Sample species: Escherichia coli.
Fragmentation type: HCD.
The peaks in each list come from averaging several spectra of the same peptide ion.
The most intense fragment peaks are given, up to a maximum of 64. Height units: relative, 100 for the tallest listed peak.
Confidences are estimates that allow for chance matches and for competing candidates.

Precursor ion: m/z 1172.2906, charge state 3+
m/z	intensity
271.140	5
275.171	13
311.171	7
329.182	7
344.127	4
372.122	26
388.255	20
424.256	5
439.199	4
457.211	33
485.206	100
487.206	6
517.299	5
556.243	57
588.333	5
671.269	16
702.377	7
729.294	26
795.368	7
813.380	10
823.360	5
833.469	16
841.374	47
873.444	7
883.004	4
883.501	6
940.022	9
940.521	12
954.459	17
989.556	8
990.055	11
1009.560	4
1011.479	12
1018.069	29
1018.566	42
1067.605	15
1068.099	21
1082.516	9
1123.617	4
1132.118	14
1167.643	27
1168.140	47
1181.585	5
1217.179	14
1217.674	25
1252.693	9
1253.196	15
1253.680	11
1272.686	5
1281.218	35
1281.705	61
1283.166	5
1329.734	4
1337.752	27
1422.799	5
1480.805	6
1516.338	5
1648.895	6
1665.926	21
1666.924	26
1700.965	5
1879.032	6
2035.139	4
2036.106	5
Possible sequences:
1. C(+39.99)DLIADGIIGAVAEVGVNVPVVVRLEGNNAELGAK - 0.99
Monoisotopic mass: 3513.8501 Da | Cleavages seen: 22 of 34 | Species: Escherichia coli
Peak annotations:
271.140  internal-GVN
275.171  y3
311.171  internal-NVP
344.127  a3
372.122  b3
388.255  y4
457.211  a4
485.206  b4
517.299  y5
556.243  b5
588.333  y6
671.269  b6
702.377  y7
813.380  a8
823.360  b8-H2O
833.469  y16++
841.374  b8
873.444  y9
883.004  y17++
883.501  y17++ iso1
940.022  y18++
940.521  y18++ iso1
954.459  b9
989.556  y19++
990.055  y19++ iso1
1009.560  y20-NH3++
1011.479  b10
1018.069  y20++
1018.566  y20++ iso1
1067.605  y21++
1068.099  y21++ iso1
1082.516  b11
1123.617  y22-NH3++
1132.118  y22++
1167.643  y23++
1168.140  y23++ iso1
1181.585  b12
1217.179  y24++
1217.674  y24++ iso1
1252.693  y25++
1253.196  y25++ iso1
1253.680  y25++ iso2
1272.686  y26-NH3++
1337.752  y27++
1422.799  y29++
1648.895  y16-NH3
1665.926  y16
1666.924  y16 iso1
1879.032  y18
2035.139  y20